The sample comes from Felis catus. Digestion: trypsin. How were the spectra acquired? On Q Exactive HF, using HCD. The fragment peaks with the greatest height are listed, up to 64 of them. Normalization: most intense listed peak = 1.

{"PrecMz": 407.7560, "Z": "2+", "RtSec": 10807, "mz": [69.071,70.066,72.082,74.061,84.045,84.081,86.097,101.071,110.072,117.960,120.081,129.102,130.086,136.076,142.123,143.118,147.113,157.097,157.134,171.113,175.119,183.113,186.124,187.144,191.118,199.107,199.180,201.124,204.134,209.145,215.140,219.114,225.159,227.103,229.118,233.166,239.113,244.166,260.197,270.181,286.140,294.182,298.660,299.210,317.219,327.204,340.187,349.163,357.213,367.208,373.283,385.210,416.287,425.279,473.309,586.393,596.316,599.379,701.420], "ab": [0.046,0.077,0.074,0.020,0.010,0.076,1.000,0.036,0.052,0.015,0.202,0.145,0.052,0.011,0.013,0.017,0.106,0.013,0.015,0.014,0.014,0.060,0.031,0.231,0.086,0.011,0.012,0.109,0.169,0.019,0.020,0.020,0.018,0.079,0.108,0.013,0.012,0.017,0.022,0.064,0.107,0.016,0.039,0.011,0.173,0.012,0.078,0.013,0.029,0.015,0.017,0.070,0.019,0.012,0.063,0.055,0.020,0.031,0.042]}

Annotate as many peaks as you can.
[(147.113, "y1 +K"), (204.134, "y2 +G"), (317.219, "y3 +L"), (416.287, "y4 +V"), (473.309, "y5 +G"), (586.393, "y6 +L"), (701.420, "y7 +D"), (229.118, "b2 +ID"), (129.102, "y1-H2O"), (130.086, "y1-NH3"), (186.124, "y2-H2O"), (299.210, "y3-H2O"), (201.124, "a2"), (143.118, "int(LG-CO)"), (157.097, "int(GV)"), (171.113, "int(LG)"), (270.181, "int(LGV)"), (286.140, "int(DLG)"), (327.204, "int(GVLG)"), (385.210, "int(DLGV)"), (72.082, "imm(V)"), (84.081, "imm(K-NH3)"), (86.097, "imm(L/I)")]

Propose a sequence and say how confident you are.
IDLGVLGK
Reliability: high, 99%
Not ruled out: n/a

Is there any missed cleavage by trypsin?
The peptide contains none.

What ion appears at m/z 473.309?
What appears at m/z 473.309 is y5, namely the last 5 residues (GVLGK), charge 1+.

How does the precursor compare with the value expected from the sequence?
The theoretical value, m/z 407.7553, yields a relative error of +1.8 ppm.